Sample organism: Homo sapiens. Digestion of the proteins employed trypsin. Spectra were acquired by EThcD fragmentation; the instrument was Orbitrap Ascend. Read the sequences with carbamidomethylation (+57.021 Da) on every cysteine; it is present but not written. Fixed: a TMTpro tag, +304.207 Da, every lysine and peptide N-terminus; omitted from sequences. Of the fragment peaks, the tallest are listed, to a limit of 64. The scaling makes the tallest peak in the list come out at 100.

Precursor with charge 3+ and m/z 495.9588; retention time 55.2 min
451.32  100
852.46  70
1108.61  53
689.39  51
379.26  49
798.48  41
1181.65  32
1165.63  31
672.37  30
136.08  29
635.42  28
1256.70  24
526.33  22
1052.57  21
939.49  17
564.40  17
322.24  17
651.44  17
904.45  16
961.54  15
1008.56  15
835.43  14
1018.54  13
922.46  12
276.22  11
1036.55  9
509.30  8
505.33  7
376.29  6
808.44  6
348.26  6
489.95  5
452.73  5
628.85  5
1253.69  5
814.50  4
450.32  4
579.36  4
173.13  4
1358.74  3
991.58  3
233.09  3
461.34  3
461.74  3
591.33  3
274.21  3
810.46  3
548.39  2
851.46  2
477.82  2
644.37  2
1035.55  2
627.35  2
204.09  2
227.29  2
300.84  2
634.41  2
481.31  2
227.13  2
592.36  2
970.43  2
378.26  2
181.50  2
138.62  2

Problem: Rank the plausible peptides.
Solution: GFYYSLK
Reliability: confident, 99%

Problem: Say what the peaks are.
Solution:
- 136.08: imm. Y
- 379.26: c1+
- 451.32: y1+
- 481.31: a2+
- 489.95: p-H2O+++
- 509.30: b2+
- 526.33: c2+
- 548.39: z2+
- 564.40: y2+
- 634.41: y3-NH3+
- 635.42: z3+
- 644.37: a3+
- 651.44: y3+
- 672.37: b3+
- 689.39: c3+
- 798.48: z4+
- 814.50: y4+
- 835.43: b4+
- 852.46: c4+
- 904.45: b5-H2O+
- 922.46: b5+
- 939.49: c5+
- 961.54: z5+
- 1035.55: b6+
- 1052.57: c6+
- 1108.61: z6+

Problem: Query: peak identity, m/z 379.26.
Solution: Identity of m/z 379.26: c1+ - the first residue (G), charge 1+.